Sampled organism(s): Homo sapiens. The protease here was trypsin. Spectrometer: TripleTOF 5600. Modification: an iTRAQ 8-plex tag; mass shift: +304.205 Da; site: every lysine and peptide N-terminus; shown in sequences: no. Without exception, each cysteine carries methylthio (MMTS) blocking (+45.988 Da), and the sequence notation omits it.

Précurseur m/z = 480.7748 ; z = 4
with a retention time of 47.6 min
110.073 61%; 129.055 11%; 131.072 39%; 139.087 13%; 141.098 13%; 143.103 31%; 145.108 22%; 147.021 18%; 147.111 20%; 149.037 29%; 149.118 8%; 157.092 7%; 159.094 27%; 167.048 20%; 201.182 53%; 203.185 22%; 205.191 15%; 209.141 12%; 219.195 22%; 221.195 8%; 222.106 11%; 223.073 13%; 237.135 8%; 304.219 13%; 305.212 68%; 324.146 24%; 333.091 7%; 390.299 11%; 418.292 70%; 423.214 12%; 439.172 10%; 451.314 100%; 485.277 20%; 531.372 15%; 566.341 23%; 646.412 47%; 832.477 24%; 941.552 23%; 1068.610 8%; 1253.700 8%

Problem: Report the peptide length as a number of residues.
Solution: It has 11 residues.

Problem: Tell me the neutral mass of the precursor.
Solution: It comes to 1919.070 Da, via (m/z − 1.00728) × 4.

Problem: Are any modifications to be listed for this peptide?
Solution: Modifications to report: none.

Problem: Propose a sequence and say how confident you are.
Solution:
1) ILDWHVANTDK	99%

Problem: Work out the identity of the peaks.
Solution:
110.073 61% imm. H; 129.055 11% n/a; 131.072 39% n/a; 139.087 13% n/a; 141.098 13% n/a; 143.103 31% n/a; 145.108 22% n/a; 147.021 18% n/a; 147.111 20% n/a; 149.037 29% n/a; 149.118 8% n/a; 157.092 7% n/a; 159.094 27% imm. W; 167.048 20% n/a; 201.182 53% n/a; 203.185 22% n/a; 205.191 15% n/a; 209.141 12% n/a; 219.195 22% n/a; 221.195 8% n/a; 222.106 11% n/a; 223.073 13% n/a; 237.135 8% int HV; 304.219 13% n/a; 305.212 68% intact tag; 324.146 24% n/a; 333.091 7% n/a; 390.299 11% a1+; 418.292 70% b1+; 423.214 12% int WHV; 439.172 10% int DWH; 451.314 100% y1+; 485.277 20% b5++; 531.372 15% b2+; 566.341 23% y2+; 646.412 47% b3+; 832.477 24% b4+; 941.552 23% n/a; 1068.610 8% b6+; 1253.700 8% b8+

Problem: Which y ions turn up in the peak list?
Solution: y1 and y2.

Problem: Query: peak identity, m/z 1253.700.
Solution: The ion b8+ gives the peak at m/z 1253.700; it corresponds to the first 8 residues (ILDWHVAN), charge 1+.

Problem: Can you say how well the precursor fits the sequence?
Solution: Theory gives m/z 480.7754; the error is then -1.3 ppm.